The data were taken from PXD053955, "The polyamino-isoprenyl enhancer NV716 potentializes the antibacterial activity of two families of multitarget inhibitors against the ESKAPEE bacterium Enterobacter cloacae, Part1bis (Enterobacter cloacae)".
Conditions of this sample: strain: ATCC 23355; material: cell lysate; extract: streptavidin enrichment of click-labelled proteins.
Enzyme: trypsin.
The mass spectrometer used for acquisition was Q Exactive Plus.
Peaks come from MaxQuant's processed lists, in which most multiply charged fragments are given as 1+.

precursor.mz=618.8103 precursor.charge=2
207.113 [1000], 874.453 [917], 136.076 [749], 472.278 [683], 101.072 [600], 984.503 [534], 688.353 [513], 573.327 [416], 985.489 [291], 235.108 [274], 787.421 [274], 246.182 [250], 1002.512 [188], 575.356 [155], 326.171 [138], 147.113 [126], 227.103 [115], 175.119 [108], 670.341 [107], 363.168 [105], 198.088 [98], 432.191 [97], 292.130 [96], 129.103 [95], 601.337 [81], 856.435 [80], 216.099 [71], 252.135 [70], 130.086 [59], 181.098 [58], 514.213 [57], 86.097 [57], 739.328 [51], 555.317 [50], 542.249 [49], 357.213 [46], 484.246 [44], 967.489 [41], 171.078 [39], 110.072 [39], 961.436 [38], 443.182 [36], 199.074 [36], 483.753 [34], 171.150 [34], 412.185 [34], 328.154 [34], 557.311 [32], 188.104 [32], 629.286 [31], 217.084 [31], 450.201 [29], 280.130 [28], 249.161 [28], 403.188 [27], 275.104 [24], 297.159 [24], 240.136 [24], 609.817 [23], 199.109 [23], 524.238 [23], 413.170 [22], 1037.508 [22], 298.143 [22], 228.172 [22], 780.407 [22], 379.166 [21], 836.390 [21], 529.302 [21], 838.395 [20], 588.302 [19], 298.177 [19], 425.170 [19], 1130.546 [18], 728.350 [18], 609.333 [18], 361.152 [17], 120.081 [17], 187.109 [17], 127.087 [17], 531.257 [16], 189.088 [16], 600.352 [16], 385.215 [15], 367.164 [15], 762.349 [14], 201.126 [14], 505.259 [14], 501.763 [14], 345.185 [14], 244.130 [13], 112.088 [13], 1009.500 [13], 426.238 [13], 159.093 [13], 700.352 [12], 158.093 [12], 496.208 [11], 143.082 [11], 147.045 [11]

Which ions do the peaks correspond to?
101.072 = imm(Q) | 129.103 = y1-H2O | 130.086 = y1-NH3 | 136.076 = imm(Y) | 147.113 = y1 | 181.098 = int(TP-H2O) | 187.109 = int(SV) | 188.104 = int(QS-CO) | 189.088 = int(DT-CO) | 198.088 = int(QS-H2O) | 199.074 = int(DT-H2O) | 199.109 = int(TP) | 207.113 = a2 | 216.099 = int(QS) | 217.084 = int(DT) | 227.103 = int(PE) | 228.172 = y2-H2O | 235.108 = b2 | 246.182 = y2 | 292.130 = int(YQ) | 326.171 = int(PEV) | 328.154 = int(TPE) | 357.213 = y3-H2O | 363.168 = b3 | 432.191 = b4-H2O | 450.201 = b4 | 472.278 = y4 | 501.763 = y9^2 | 531.257 = b5-H2O | 555.317 = y5-H2O | 573.327 = y5 | 670.341 = y6-H2O | 688.353 = y6 | 787.421 = y7 | 856.435 = y8-H2O | 874.453 = y8 | 984.503 = y9-H2O | 985.489 = y9-NH3 | 1002.512 = y9

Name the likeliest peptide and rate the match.
AYQSVDTPEVK (confidence 99%)

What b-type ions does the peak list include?
b2, b3 and b4.

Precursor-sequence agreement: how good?
Compared with the calculated m/z (618.8090), the error amounts to +2.2 ppm.